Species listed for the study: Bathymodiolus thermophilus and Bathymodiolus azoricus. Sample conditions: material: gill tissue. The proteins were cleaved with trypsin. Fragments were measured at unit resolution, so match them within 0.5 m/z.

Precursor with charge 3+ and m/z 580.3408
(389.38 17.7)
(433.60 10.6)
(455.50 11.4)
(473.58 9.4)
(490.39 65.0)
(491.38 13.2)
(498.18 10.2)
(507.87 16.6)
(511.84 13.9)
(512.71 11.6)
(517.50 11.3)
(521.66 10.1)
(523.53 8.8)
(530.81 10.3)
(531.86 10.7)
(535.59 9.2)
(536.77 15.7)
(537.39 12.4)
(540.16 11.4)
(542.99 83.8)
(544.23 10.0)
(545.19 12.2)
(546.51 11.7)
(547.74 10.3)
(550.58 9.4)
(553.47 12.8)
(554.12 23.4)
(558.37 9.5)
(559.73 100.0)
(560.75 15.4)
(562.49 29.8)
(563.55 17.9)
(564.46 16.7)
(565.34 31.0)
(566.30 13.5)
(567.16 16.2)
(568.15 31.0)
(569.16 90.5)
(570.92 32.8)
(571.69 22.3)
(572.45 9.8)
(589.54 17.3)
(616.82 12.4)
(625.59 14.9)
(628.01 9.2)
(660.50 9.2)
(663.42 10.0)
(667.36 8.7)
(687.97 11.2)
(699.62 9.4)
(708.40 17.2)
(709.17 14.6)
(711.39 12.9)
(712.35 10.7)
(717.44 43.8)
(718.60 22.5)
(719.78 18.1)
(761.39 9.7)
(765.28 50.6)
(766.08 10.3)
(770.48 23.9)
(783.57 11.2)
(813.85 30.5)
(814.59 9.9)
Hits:
#1 LPINLKDVEGAVTTIR | 0.99
Modifications: none
Chemical formula: C77H135N21O24
Calculated monoisotopic mass: 1737.9989 Da
Intensity explained: 31%
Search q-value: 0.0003
Stretches of unproven order: I3-D7, V8-E9, T14-R16
Fragment ions:
(389.38 17.7) = y3
(433.60 10.6) = ?
(455.50 11.4) = ?
(473.58 9.4) = y9^2
(490.39 65.0) = y4
(491.38 13.2) = y4 M+1
(498.18 10.2) = ?
(507.87 16.6) = ?
(511.84 13.9) = b9^2
(512.71 11.6) = ?
(517.50 11.3) = ?
(521.66 10.1) = ?
(523.53 8.8) = ?
(530.81 10.3) = ?
(531.86 10.7) = ?
(535.59 9.2) = ?
(536.77 15.7) = ?
(537.39 12.4) = ?
(540.16 11.4) = ?
(542.99 83.8) = y15^3
(544.23 10.0) = ?
(545.19 12.2) = ?
(546.51 11.7) = ?
(547.74 10.3) = ?
(550.58 9.4) = ?
(553.47 12.8) = ?
(554.12 23.4) = ?
(558.37 9.5) = ?
(559.73 100.0) = ?
(560.75 15.4) = ?
(562.49 29.8) = ?
(563.55 17.9) = ?
(564.46 16.7) = ?
(565.34 31.0) = ?
(566.30 13.5) = ?
(567.16 16.2) = ?
(568.15 31.0) = ?
(569.16 90.5) = ?
(570.92 32.8) = ?
(571.69 22.3) = ?
(572.45 9.8) = ?
(589.54 17.3) = y5
(616.82 12.4) = ?
(625.59 14.9) = b12^2
(628.01 9.2) = ?
(660.50 9.2) = y6
(663.42 10.0) = ?
(667.36 8.7) = ?
(687.97 11.2) = ?
(699.62 9.4) = ?
(708.40 17.2) = ?
(709.17 14.6) = ?
(711.39 12.9) = ?
(712.35 10.7) = ?
(717.44 43.8) = y7
(718.60 22.5) = y7 M+1
(719.78 18.1) = ?
(761.39 9.7) = ?
(765.28 50.6) = y14^2
(766.08 10.3) = ?
(770.48 23.9) = ?
(783.57 11.2) = ?
(813.85 30.5) = y15^2
(814.59 9.9) = ?